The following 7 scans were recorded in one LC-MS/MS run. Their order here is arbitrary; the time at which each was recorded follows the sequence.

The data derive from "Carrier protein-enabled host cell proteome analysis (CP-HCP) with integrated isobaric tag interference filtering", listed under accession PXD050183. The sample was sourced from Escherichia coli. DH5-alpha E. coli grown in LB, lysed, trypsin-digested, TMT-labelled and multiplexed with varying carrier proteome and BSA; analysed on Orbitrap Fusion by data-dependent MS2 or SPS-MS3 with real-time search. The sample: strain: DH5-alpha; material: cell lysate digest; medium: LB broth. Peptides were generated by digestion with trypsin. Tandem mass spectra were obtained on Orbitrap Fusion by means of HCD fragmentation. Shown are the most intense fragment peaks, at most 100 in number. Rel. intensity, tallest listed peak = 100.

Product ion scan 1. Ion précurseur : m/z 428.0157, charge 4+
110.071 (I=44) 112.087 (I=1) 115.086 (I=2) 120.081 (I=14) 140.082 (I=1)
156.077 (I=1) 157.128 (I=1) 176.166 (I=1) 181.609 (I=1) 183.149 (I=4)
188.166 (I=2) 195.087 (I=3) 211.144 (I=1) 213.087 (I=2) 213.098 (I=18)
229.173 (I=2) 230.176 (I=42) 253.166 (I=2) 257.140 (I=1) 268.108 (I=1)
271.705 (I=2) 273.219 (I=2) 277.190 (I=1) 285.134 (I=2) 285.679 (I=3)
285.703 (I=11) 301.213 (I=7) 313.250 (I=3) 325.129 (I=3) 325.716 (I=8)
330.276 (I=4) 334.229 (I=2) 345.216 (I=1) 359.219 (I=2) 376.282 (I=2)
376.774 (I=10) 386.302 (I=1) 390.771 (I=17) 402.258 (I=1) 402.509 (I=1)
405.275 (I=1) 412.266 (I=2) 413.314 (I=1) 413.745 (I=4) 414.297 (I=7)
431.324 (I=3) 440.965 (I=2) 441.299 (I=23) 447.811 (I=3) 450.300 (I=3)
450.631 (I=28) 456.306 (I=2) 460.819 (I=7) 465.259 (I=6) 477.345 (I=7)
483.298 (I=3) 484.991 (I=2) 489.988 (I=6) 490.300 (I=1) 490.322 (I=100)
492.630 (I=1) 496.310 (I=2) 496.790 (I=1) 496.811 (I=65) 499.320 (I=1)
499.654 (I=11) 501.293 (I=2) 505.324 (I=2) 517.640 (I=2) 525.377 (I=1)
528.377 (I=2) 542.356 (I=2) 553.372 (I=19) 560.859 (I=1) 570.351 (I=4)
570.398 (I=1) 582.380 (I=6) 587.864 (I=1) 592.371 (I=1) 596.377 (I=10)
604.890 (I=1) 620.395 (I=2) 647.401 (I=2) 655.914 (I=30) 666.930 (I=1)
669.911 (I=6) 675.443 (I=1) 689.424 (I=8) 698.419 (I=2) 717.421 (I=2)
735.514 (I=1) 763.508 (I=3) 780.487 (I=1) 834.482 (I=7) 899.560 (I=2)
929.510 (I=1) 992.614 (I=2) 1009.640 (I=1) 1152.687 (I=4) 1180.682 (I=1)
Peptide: (+229.16)-ALRPLPDK(+229.16)FHG, 98%
Explained peaks: 110.07 -> imm H, 112.09 -> imm R-NH3, 120.08 -> imm F, 183.15 -> int. PL-CO, 195.09 -> y(2)-H2O, 211.14 -> int. PL, 213.09 -> int. PD, 213.10 -> y(2), 257.14 -> int. FH-CO, 273.22 -> a(1), 277.19 -> b(3)-NH3++, 285.13 -> int. FH, 285.70 -> b(3)++, 301.21 -> b(1), 325.72 -> b(4)-NH3++, 334.23 -> b(4)++, 359.22 -> y(4)++, 386.30 -> a(2), 390.77 -> b(5)++, 414.30 -> b(2), 450.63 -> b(8)+++, 465.26 -> y(6)++, 496.81 -> b(7)++, 499.65 -> b(9)+++, 553.37 -> b(3)-NH3, 570.35 -> precursor+++, 570.40 -> b(3), 666.93 -> b(8)-NH3++, 675.44 -> b(8)++, 717.42 -> int. PDK(+229.16)F, 763.51 -> b(5)-NH3, 780.49 -> int. PLPDK(+229.16), 929.51 -> y(6), 992.61 -> b(7)
Elution time: 13.7 minutes

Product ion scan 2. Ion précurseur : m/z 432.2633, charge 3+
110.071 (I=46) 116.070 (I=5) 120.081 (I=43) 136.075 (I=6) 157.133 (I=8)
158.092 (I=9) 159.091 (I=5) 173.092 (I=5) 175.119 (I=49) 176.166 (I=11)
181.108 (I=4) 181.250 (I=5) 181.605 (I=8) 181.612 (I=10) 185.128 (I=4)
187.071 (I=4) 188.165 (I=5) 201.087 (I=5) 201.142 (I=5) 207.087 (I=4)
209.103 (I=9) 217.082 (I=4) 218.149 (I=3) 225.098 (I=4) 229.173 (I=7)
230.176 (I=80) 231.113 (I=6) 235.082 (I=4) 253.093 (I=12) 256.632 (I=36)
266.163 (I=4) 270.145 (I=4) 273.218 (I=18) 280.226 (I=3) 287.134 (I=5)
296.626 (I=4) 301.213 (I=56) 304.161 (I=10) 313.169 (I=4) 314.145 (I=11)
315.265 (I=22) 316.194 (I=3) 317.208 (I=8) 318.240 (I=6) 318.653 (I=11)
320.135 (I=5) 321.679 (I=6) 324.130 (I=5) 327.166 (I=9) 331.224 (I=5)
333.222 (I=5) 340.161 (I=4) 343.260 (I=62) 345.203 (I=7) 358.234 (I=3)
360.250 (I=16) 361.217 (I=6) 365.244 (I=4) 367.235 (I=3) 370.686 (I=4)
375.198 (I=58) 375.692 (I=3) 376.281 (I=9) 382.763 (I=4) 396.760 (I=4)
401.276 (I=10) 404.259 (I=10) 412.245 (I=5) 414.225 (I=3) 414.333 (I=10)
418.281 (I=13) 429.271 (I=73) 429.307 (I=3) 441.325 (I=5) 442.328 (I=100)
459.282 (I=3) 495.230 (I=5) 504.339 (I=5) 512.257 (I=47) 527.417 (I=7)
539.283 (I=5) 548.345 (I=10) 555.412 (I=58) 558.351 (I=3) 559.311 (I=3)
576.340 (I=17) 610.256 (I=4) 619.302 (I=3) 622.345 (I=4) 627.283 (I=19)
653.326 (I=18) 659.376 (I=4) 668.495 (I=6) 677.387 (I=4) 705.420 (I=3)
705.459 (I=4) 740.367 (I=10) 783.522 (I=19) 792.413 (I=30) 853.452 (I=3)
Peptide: (+229.16)-IVLLDHAER, 99%
Explained peaks: 110.07 -> imm H, 158.09 -> y(1)-NH3, 173.09 -> int. AE-CO, 175.12 -> y(1), 181.11 -> int. HA-CO, 201.09 -> int. AE, 209.10 -> int. HA, 225.10 -> int. DH-CO, 253.09 -> int. DH, 256.63 -> y(4)++, 287.13 -> y(2)-NH3, 304.16 -> y(2), 314.15 -> y(5)++, 324.13 -> int. DHA, 370.69 -> y(6)++, 375.20 -> y(3), 495.23 -> y(4)-NH3, 512.26 -> y(4), 610.26 -> y(5)-NH3, 627.28 -> y(5), 668.50 -> b(4), 740.37 -> y(6), 783.52 -> b(5), 853.45 -> y(7)
Elution time: 15.9 minutes

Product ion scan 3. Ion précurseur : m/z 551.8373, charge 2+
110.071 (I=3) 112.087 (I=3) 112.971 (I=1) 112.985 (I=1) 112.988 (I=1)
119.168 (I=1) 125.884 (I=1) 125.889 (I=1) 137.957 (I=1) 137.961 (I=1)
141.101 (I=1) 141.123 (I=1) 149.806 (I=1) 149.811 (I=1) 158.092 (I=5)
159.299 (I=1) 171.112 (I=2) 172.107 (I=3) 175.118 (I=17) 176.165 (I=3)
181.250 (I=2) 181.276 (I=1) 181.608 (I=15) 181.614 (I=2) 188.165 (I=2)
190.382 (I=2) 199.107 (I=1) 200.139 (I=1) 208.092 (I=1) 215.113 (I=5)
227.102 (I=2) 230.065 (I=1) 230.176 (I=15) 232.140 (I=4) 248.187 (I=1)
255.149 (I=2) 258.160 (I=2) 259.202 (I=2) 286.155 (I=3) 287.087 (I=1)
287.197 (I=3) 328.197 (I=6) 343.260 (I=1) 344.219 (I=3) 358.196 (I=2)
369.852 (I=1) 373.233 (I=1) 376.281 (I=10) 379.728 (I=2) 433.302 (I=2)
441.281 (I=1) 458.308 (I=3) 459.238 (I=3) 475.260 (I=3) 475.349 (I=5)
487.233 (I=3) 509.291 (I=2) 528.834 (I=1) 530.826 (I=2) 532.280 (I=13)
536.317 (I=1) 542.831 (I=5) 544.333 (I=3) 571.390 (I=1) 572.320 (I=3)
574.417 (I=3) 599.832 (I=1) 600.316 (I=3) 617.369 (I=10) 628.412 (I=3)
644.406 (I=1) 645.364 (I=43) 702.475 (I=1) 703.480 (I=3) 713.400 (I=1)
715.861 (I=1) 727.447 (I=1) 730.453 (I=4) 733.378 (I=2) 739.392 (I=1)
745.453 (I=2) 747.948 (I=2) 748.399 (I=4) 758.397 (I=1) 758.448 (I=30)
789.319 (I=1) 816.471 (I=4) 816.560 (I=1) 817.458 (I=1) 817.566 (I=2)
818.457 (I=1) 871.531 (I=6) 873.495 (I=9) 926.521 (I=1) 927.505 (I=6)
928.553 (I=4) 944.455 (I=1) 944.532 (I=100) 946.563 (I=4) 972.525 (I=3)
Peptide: (+229.16)-GGMGLILGR, 99%
Explained peaks: 112.09 -> imm R-NH3, 158.09 -> y(1)-NH3, 175.12 -> y(1), 215.11 -> y(2)-NH3, 232.14 -> y(2), 328.20 -> y(3)-NH3, 344.22 -> b(2), 441.28 -> y(4)-NH3, 458.31 -> y(4), 475.26 -> b(3), 532.28 -> b(4), 542.83 -> precursor-H2O++, 571.39 -> y(5), 617.37 -> a(5), 628.41 -> y(6), 645.36 -> b(5), 730.45 -> a(6), 758.45 -> b(6), 816.47 -> y(8), 871.53 -> b(7), 928.55 -> b(8)
Elution time: 27.6 minutes

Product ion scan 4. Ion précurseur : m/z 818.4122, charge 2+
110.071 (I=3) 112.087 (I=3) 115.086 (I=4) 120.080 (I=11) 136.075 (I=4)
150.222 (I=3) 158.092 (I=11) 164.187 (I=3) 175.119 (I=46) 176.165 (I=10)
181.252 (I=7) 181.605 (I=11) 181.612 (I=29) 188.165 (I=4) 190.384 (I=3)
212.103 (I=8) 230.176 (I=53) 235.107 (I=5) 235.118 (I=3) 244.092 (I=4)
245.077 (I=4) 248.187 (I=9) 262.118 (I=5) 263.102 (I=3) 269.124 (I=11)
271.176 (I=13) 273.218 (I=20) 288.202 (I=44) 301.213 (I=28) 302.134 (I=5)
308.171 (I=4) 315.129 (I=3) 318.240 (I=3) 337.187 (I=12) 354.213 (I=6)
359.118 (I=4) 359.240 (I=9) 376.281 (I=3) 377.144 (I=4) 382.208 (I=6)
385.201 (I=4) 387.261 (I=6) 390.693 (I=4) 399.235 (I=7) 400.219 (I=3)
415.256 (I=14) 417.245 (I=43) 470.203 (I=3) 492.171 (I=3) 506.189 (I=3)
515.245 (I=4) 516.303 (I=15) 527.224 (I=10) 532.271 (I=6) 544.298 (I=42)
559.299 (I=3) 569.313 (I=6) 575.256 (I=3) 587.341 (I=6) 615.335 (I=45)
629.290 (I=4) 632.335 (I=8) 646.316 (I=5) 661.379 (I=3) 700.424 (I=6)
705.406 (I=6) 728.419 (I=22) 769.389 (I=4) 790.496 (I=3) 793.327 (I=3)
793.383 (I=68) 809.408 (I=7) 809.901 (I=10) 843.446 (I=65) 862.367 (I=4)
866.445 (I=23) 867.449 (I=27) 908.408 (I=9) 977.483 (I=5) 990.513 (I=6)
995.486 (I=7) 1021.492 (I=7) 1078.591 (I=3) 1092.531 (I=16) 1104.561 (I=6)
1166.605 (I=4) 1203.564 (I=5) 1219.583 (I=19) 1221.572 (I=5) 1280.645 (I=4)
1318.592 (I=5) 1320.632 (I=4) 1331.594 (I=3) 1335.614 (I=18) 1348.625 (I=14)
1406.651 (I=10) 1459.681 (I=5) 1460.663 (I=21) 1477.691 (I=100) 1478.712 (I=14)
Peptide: (+229.16)-ANEAIDFNDELR, 99%
Explained peaks: 112.09 -> imm R-NH3, 120.08 -> imm F, 158.09 -> y(1)-NH3, 175.12 -> y(1), 235.11 -> int. DF-CO, 244.09 -> int. NE, 245.08 -> int. DE, 262.12 -> int. FN, 263.10 -> int. DF, 271.18 -> y(2)-NH3, 288.20 -> y(2), 301.21 -> b(1), 315.13 -> int. NEA, 359.12 -> int. NDE, 377.14 -> int. DFN, 387.26 -> a(2), 399.24 -> y(3)-H2O, 400.22 -> y(3)-NH3, 415.26 -> b(2), 417.25 -> y(3), 492.17 -> int. DFND, 506.19 -> int. FNDE, 515.25 -> y(4)-NH3, 516.30 -> a(3), 532.27 -> y(4), 544.30 -> b(3), 615.34 -> b(4), 629.29 -> y(5)-NH3, 646.32 -> y(5), 700.42 -> a(5), 728.42 -> b(5), 793.38 -> y(6), 809.41 -> precursor-H2O++, 809.90 -> precursor-NH3++, 843.45 -> b(6), 908.41 -> y(7), 990.51 -> b(7), 1021.49 -> y(8), 1092.53 -> y(9), 1104.56 -> b(8), 1203.56 -> y(10)-H2O, 1219.58 -> b(9), 1221.57 -> y(10), 1318.59 -> y(11)-NH3, 1320.63 -> a(10), 1331.59 -> b(10)-NH3, 1335.61 -> y(11), 1348.63 -> b(10)
Elution time: 22.1 minutes

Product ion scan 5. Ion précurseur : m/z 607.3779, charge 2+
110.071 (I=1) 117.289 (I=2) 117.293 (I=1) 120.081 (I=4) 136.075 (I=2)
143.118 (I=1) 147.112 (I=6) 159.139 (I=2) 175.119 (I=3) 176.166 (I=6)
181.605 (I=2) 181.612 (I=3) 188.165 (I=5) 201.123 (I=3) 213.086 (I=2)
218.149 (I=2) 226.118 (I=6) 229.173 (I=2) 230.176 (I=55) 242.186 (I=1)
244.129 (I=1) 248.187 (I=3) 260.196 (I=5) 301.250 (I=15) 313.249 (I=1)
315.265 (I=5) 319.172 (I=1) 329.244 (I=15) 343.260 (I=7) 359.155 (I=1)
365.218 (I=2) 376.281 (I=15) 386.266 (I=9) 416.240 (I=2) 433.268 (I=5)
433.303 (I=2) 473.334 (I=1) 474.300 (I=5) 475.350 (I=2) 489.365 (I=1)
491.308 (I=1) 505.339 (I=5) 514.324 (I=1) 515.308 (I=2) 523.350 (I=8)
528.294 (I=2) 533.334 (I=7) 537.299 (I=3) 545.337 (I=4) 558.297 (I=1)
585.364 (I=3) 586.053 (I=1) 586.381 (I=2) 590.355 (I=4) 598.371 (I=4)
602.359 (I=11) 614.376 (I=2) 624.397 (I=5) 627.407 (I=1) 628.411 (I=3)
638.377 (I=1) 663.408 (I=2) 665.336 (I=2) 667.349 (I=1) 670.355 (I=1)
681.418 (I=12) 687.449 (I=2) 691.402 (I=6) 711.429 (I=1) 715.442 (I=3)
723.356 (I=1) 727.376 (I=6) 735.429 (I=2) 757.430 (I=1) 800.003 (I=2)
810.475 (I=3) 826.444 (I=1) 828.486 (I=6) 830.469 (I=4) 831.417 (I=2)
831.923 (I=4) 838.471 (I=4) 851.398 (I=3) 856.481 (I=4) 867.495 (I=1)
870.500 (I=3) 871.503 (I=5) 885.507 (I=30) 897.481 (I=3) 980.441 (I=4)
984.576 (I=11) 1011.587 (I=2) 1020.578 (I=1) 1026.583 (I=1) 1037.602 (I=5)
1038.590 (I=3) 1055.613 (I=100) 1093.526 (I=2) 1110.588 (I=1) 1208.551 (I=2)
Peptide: (+229.16)-VGFGTFK(+229.16), 99%
Explained peaks: 120.08 -> imm F, 301.25 -> a(1), 329.24 -> b(1), 376.28 -> y(1), 386.27 -> b(2), 505.34 -> a(3), 523.35 -> y(2), 533.33 -> b(3), 590.36 -> b(4), 598.37 -> precursor-H2O++, 624.40 -> y(3), 663.41 -> y(4)-H2O, 681.42 -> y(4), 691.40 -> b(5), 810.48 -> y(5)-H2O, 828.49 -> y(5), 838.47 -> b(6), 867.50 -> y(6)-H2O, 885.51 -> y(6)
Elution time: 30.8 minutes

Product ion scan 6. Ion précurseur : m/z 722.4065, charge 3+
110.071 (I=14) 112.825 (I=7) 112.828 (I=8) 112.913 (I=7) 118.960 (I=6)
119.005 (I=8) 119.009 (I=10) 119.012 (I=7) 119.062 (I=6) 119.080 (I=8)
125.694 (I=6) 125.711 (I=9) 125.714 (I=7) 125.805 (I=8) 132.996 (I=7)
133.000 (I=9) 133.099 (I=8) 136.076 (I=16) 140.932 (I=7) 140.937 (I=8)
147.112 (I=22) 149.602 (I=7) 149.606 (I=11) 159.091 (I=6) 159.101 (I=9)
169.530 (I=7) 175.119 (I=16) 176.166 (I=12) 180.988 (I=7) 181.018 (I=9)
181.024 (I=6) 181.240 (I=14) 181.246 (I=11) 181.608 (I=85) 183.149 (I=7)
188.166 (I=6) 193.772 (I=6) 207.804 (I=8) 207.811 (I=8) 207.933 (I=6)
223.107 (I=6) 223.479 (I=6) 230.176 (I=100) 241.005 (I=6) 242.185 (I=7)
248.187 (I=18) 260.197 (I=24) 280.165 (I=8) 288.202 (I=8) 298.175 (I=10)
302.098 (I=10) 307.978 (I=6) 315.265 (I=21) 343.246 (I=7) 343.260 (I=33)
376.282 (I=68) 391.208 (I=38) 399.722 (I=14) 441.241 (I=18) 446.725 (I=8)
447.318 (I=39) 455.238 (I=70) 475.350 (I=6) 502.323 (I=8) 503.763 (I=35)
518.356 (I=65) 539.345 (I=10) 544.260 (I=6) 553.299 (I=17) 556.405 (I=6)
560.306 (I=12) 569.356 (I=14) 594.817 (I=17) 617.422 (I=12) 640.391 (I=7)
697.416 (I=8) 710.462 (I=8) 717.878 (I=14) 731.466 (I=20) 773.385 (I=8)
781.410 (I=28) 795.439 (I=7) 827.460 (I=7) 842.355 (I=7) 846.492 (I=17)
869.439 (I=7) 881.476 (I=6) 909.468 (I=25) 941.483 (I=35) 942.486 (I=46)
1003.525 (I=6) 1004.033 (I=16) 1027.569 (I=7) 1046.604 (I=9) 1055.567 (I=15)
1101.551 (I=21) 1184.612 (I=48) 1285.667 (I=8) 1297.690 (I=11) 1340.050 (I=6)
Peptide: (+229.16)-EGHLDQPLSLDNVAAK(+229.16), 99%
Explained peaks: 110.07 -> imm H, 280.17 -> int. PLS-H2O, 298.18 -> int. PLS, 376.28 -> y(1), 391.21 -> b(5)++, 446.73 -> b(6)-NH3++, 447.32 -> y(2), 455.24 -> b(6)++, 503.76 -> b(7)++, 518.36 -> y(3), 553.30 -> b(3), 560.31 -> b(8)++, 594.82 -> b(9)-H2O++, 617.42 -> y(4), 717.88 -> b(11)++, 731.47 -> y(5), 781.41 -> b(5), 846.49 -> y(6), 881.48 -> a(6), 909.47 -> b(6), 1046.60 -> y(8)
Elution time: 30.1 minutes

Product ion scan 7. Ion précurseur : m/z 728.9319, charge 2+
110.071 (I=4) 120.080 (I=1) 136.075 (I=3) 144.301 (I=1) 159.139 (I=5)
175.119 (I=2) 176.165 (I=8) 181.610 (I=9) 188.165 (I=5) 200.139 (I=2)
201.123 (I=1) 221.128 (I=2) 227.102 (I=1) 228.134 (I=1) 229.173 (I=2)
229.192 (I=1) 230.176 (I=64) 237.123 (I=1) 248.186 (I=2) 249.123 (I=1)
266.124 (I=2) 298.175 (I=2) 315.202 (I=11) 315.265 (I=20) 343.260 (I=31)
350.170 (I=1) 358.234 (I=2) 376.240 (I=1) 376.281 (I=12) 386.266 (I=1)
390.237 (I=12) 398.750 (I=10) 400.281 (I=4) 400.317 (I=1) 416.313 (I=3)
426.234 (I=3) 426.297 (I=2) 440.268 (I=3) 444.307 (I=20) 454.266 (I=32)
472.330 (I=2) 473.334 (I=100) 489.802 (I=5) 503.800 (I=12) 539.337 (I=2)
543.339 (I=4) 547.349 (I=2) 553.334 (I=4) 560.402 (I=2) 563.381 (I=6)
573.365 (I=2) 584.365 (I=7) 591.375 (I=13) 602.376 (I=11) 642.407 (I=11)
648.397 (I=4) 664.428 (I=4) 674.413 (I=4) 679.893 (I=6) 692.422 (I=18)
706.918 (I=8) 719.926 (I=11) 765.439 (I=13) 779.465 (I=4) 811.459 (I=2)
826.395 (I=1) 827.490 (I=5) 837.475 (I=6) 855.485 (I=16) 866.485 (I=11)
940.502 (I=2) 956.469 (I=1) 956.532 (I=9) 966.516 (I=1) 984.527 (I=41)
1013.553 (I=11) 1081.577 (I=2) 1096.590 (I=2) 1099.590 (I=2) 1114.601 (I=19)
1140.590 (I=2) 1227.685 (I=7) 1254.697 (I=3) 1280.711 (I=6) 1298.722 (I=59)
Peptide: (+229.16)-LTFTYEPK(+229.16), 99%
Explained peaks: 120.08 -> imm F, 136.08 -> imm Y, 221.13 -> int. TF-CO, 227.10 -> int. EP, 249.12 -> int. TF, 315.27 -> a(1), 343.26 -> b(1), 350.17 -> int. TFT, 376.28 -> y(1), 416.31 -> a(2), 426.30 -> b(2)-H2O, 444.31 -> b(2), 473.33 -> y(2), 563.38 -> a(3), 573.37 -> b(3)-H2O, 584.37 -> y(3)-H2O, 591.38 -> b(3), 602.38 -> y(3), 664.43 -> a(4), 674.41 -> b(4)-H2O, 692.42 -> b(4), 719.93 -> precursor-H2O++, 765.44 -> y(4), 827.49 -> a(5), 837.48 -> b(5)-H2O, 855.49 -> b(5), 866.49 -> y(5), 956.53 -> a(6), 966.52 -> b(6)-H2O, 984.53 -> b(6), 1013.55 -> y(6), 1081.58 -> b(7), 1096.59 -> y(7)-H2O, 1114.60 -> y(7)
Elution time: 36.0 minutes